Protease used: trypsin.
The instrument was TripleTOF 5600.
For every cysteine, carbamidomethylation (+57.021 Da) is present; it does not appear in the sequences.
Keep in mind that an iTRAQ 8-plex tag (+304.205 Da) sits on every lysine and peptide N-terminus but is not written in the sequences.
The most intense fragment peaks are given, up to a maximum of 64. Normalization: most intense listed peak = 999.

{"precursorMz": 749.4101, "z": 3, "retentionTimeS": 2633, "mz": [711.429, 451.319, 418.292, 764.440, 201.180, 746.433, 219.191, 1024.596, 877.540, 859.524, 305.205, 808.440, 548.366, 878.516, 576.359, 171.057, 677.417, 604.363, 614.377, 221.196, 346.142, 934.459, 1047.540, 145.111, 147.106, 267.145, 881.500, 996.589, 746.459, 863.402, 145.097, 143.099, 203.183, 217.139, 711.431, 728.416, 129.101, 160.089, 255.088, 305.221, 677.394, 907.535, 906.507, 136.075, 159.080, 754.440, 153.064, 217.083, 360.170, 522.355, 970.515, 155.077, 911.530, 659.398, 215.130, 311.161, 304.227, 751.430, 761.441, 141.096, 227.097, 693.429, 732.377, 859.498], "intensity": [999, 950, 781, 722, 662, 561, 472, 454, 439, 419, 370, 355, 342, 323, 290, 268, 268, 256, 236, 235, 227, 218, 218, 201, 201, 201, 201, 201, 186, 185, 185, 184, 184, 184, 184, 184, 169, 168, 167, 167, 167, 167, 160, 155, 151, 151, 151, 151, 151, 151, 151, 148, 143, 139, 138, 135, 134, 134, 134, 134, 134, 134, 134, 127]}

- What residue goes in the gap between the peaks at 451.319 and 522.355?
  Gap: 71.036 | Match: alanine (A) | Residue mass: 71.037

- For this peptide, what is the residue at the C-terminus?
  Lysine (K)

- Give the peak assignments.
  - b1, 418.29
- y1, 451.32
- y2, 522.36
- a3, 576.36
- b3, 604.36
- b4, 751.43
- y4, 754.44
- b5, 808.44
- b6, 907.54
- y6, 970.52

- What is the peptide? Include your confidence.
  LADFGVAGQLTDTMAK, probability 0.95